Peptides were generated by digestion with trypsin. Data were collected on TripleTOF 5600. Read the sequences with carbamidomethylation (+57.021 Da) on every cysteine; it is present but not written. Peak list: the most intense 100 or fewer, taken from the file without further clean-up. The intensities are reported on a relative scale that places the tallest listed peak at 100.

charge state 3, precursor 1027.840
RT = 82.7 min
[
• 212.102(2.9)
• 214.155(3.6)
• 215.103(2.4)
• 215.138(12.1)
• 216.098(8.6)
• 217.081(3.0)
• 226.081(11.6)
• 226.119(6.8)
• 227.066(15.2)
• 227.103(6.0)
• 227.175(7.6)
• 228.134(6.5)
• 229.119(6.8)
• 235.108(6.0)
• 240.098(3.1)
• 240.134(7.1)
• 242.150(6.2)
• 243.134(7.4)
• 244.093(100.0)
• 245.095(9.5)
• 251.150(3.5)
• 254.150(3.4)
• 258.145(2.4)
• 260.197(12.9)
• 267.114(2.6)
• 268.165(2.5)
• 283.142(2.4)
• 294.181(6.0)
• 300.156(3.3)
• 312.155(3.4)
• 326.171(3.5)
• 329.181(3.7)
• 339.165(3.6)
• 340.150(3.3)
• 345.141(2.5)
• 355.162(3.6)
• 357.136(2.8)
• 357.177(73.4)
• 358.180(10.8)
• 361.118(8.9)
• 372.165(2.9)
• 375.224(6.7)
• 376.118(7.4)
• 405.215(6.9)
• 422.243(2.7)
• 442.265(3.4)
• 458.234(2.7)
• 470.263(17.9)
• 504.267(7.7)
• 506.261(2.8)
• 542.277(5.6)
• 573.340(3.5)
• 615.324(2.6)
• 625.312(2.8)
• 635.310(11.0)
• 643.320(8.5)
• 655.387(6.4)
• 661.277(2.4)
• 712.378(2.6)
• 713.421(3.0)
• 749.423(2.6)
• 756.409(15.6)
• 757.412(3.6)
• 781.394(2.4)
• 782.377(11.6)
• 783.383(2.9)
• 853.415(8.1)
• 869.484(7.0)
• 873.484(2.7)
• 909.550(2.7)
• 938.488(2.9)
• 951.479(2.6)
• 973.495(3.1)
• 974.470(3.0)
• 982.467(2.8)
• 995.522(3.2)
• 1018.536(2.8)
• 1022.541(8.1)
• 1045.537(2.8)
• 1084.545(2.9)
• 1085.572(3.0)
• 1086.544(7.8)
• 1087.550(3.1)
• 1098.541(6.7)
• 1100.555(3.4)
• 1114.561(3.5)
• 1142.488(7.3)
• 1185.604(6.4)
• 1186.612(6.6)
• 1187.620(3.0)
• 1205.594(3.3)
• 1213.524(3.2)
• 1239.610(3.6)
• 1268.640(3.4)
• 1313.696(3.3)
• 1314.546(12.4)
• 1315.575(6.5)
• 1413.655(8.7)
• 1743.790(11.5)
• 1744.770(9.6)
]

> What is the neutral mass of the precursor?
3080.498 Da = 3 × (m/z − 1.00728).

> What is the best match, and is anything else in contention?
DQLIITGIYAHIGCLVTACEAFMEDIK
Estimated probability: 99%

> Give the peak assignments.
| m/z | ion |
|---|---|
| 260.20 | y2 |
| 375.22 | y3 |
| 504.27 | y4 |
| 635.31 | y5 |
| 782.38 | y6 |
| 853.42 | y7 |
| 982.47 | y8 |
| 1142.49 | y9 |
| 1213.52 | y10 |
| 1413.66 | y12 |
| 1743.79 | y15 |
| 244.09 | b2 |
| 357.18 | b3 |
| 470.26 | b4 |
| 226.08 | b2-H2O |
| 227.07 | b2-NH3 |
| 339.17 | b3-H2O |
| 340.15 | b3-NH3 |
| 216.10 | a2 |
| 329.18 | a3 |
| 442.27 | a4 |
| 214.16 | internal QL-CO |
| 215.14 | internal IT |
| 227.18 | internal LI |
| 229.12 | internal DI |
| 235.11 | internal YA |
| 242.15 | internal QL |
| 251.15 | internal HI |
| 361.12 | internal ACE |
| 372.17 | internal YAH |
| 376.12 | internal MED |
| 405.22 | internal GIYA |
| 245.10 | b2 M+1 |
| 358.18 | b3 M+1 |
| 783.38 | y6 M+1 |

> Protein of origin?
Isochorismatase (dhbB, P45743), residues 144 to 170.

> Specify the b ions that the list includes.
b2, b3 and b4.